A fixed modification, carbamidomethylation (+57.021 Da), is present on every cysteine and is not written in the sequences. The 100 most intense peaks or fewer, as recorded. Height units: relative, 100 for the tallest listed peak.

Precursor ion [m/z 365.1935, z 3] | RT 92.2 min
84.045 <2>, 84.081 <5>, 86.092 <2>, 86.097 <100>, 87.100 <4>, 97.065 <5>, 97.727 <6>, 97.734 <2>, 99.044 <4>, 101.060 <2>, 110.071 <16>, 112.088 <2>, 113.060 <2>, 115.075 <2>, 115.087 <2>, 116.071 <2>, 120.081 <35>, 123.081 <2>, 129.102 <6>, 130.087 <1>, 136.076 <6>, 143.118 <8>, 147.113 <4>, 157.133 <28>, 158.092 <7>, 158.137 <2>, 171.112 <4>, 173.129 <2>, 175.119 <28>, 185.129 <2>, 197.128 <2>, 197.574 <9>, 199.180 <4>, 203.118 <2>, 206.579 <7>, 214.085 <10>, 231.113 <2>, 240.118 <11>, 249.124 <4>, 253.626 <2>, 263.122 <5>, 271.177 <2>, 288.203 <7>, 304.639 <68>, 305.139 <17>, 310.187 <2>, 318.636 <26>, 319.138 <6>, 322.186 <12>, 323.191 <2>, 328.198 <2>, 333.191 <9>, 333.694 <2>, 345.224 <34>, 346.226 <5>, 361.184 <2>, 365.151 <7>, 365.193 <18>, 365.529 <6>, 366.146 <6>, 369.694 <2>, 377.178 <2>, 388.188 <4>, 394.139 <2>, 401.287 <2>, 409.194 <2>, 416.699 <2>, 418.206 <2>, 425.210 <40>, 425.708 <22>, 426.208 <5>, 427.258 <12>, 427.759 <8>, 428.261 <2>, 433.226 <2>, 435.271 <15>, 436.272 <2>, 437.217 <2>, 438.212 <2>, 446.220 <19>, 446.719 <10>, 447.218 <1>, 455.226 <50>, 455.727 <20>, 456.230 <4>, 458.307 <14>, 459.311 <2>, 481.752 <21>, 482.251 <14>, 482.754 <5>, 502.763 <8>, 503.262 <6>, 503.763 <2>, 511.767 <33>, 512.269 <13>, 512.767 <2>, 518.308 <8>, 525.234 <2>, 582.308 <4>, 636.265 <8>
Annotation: [(175.119, "y1 +R"), (288.203, "y2 +I"), (345.224, "y3 +G"), (458.307, "y4 +L"), (369.694, "y6^2 +IE[Cation:Ca]"), (455.226, "y8^2 +GN"), (511.767, "y9^2 +I"), (185.129, "b2 +AI"), (636.265, "b6"), (158.092, "y1-17"), (271.177, "y2-17"), (328.198, "y3-17"), (304.639, "y5-17^2"), (361.184, "y6-17^2"), (418.206, "y7-17^2"), (446.220, "y8-18^2"), (502.763, "y9-18^2"), (157.133, "a2"), (365.193, "prec^3"), (143.118, "int IG-28"), (171.112, "int IG"), (86.097, "imm. L/I"), (112.088, "imm. R-17"), (87.100, "imm. L/I isotope"), (158.137, "a2 isotope"), (305.139, "y5-17^2 isotope"), (346.226, "y3 isotope"), (365.529, "prec^3 isotope"), (446.719, "y8-18^2 isotope"), (447.218, "y8-18^2 2nd isotope"), (455.727, "y8^2 isotope"), (456.230, "y8^2 2nd isotope"), (459.311, "y4 isotope"), (503.262, "y9-18^2 isotope"), (503.763, "y9-18^2 2nd isotope"), (512.269, "y9^2 isotope"), (512.767, "y9^2 2nd isotope")]
Proposed peptide: AIGNIELGIR and a calcium ion in place of two protons (+37.947 Da), position not fixed by the fragments 90%
Taxon: Mus musculus

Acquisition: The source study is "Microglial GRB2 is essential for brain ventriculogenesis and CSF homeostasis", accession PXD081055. Sampled organism(s): Mus musculus. Whole brain lysed in RIPA, reduced, alkylated, chloroform/methanol precipitated, LysC/trypsin digested, C18 desalted; nanoLC (nanoACQUITY C18, 180 min gradient) on Q Exactive Plus, data-dependent top-20 HCD, label-free quantification. Sample conditions: material: whole brain; genotype: microglia-specific Grb2 knockout (Cx3cr1-Cre Grb2 fl/fl); health: hydrocephalus. Proteolysis: trypsin. MS2 spectra: HCD, acquired on Q Exactive Plus.